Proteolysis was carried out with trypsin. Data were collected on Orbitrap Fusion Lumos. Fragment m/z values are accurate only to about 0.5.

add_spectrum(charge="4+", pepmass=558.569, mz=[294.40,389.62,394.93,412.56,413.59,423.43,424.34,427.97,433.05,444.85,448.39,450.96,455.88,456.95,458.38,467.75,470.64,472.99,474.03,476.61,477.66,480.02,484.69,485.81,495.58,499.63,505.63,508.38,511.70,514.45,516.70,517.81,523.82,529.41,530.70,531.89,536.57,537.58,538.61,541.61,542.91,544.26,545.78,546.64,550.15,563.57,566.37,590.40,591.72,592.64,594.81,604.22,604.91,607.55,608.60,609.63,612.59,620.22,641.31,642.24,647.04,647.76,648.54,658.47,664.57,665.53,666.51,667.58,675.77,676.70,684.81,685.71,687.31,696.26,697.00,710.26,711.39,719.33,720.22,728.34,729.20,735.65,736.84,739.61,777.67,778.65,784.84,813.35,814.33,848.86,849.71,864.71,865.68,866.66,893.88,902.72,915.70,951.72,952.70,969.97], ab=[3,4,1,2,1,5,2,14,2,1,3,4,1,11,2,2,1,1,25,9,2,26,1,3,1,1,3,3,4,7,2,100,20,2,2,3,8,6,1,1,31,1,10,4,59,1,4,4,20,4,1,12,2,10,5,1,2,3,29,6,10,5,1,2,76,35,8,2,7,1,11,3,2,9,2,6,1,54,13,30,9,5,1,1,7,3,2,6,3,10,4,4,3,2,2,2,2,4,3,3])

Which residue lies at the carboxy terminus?
Lysine (K)

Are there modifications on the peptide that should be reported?
No modifications to list.

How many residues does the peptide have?
A total of 21 residues.

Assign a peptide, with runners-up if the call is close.
HKHPALLLVDGVSSIGAIEFK - very high, 99%

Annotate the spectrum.
294.40: y2
423.43: y3
536.57: y4
607.55: y5
664.57: y6
777.67: y7
864.71: y8
951.72: y9
476.61: y9++
591.72: b11++
641.31: b12++
427.97: b12+++
684.81: b13++
456.95: b13+++
728.34: b14++
848.86: b17++
647.04: b19+++
719.33: b14-H2O++
424.34: y3 isotope
608.60: y5 isotope
665.53: y6 isotope
778.65: y7 isotope
865.68: y8 isotope
952.70: y9 isotope

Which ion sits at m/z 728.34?
The peak at m/z 728.34 is b14++: the first 14 residues (HKHPALLLVDGVSS), charge 2+.